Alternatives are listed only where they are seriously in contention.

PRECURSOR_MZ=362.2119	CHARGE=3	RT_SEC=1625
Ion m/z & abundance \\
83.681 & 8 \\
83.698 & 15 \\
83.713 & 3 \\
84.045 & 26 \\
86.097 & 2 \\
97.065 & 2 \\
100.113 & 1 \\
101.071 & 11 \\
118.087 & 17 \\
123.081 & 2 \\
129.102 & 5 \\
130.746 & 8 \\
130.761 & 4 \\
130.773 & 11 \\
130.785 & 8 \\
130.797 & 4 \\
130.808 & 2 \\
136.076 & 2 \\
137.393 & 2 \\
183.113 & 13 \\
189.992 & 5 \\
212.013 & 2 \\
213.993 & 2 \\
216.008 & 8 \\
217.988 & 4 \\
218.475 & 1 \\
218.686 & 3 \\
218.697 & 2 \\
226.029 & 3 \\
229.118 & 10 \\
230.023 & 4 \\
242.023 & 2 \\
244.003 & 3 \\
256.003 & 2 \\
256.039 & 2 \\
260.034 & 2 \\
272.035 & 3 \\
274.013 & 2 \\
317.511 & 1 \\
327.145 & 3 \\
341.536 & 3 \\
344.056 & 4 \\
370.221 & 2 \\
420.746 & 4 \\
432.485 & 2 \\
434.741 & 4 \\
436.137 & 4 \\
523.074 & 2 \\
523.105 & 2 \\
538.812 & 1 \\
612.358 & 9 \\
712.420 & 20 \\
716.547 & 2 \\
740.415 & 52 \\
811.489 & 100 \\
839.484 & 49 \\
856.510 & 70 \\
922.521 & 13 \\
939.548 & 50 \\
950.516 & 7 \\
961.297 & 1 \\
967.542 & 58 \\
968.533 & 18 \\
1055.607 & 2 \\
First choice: VERARQVQV
Confidence: highly likely
Lower-ranked matches: nothing close
Chemical formula: C45H81N17O14
Calculated monoisotopic mass: 1083.6149 Da
Mass error: -0.9 ppm
Explained intensity: 72%
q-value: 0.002
Order not shown by the fragments: V1-E2, R3-R5
Matched peaks: 84.045: Imm-E-H2O, 101.071: Imm-Q, 118.087: y1, 229.118: b2, 612.358: b5, 712.420: a6, 740.415: b6, 811.489: a7, 839.484: b7, 856.510: y7, 939.548: a8, 950.516: b8-NH3, 967.542: b8, 968.533: y8-NH3

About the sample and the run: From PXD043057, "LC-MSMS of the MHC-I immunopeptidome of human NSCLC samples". Sample organism: Homo sapiens. Sample conditions: material: lung tumor tissue; clinical group: non-small cell lung carcinoma; extract: MHC class I immunoprecipitation (W6/32), eluted peptides. Which protease was used? None; the peptides were measured undigested. The mass spectrometer was orbitrap.